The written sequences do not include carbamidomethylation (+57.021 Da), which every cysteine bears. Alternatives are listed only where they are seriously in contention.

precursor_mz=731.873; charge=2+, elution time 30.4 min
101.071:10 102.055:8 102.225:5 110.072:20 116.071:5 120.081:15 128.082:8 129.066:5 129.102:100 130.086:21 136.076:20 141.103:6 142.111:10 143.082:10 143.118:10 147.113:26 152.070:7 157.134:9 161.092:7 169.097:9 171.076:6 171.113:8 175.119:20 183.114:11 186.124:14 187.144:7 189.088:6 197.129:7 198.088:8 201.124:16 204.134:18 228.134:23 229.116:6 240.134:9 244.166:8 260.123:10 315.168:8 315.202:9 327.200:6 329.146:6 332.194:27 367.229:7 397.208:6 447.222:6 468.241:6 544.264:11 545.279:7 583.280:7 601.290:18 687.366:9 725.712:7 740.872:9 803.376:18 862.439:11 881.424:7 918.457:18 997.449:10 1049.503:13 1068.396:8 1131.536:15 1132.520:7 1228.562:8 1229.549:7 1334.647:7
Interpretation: KGEVMGFLGPN[Deamidated]GAGK
ID confidence: 0.99
Calculated mass: 1461.7286 Da
Matched intensity: 47%
Bonds covered: 11 of 14
Protein: ABC transporter, ATP-binding protein (ANACAC_03753, B0MJE1)
Residues: 28-42
Precursor neutral mass: 1461.731 Da
Peaks accounted for:
  102.055 Imm-E
  120.081 Imm-F
  129.102 y1-H2O
  130.086 y1-NH3
  147.113 y1
  169.097 b2-NH3
  186.124 b2
  204.134 y2
  315.168 b3
  332.194 y4
  397.208 b4-NH3
  447.222 y5
  544.264 y6
  545.279 b5
  601.290 y7
  862.439 b8
  918.457 y10
  1049.503 y11
  1131.536 b11
  1334.647 y14

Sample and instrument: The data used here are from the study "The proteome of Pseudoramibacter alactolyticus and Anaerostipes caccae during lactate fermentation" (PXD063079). The study's record names Anaerostipes caccae and Pseudoramibacter alactolyticus. The sample: material: cells; time: mid-exponential phase. Proteins were proteolysed with trypsin. The instrument in this experiment was Q Exactive; ions were fragmented by HCD.